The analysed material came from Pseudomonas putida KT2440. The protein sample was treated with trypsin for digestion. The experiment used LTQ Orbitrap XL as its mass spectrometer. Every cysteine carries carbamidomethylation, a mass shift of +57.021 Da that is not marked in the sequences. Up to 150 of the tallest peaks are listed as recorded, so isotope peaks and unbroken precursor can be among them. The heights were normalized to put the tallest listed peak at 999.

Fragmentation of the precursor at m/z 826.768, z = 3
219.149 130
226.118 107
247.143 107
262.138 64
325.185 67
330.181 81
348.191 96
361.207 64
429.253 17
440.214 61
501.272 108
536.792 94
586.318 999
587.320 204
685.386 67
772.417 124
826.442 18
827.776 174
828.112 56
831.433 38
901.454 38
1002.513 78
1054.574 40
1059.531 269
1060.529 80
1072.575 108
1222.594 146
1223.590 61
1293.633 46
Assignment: VFTVGGAQAVAALAYGTESVPQVDK - confident
Mods: none | Molecular formula: C111H176N28O36 | Calculated mass: 2477.2802 Da | Share of listed intensity explained: 87% | Protein match: Histidinol dehydrogenase (hisD, P59400) | Species: Pseudomonas putida | Neutral mass: 2477.282 Da | Stretches of unproven order: V1-F2, V4-A9, V10-A12, P21-Q22, D24-K25
Interpreted peaks: 586.318 -> y5; 1059.531 -> y10; 587.320 -> y5 isotope; 1222.594 -> y11; 219.149 -> a2; 772.417 -> y7; 1072.575 -> b12; 226.118 -> PQ internal; 247.143 -> b2; 348.191 -> b3; 330.181 -> b3-H2O; 1060.529 -> y10 isotope; 1002.513 -> y9; 685.386 -> y6; 325.185 -> VPQ internal; 262.138 -> y2; 361.207 -> y3; 1223.590 -> y11 isotope; 440.214 -> PQVD internal; 1293.633 -> y12; 1054.574 -> b12-H2O; 831.433 -> b9; 901.454 -> y8; 429.253 -> b4-H2O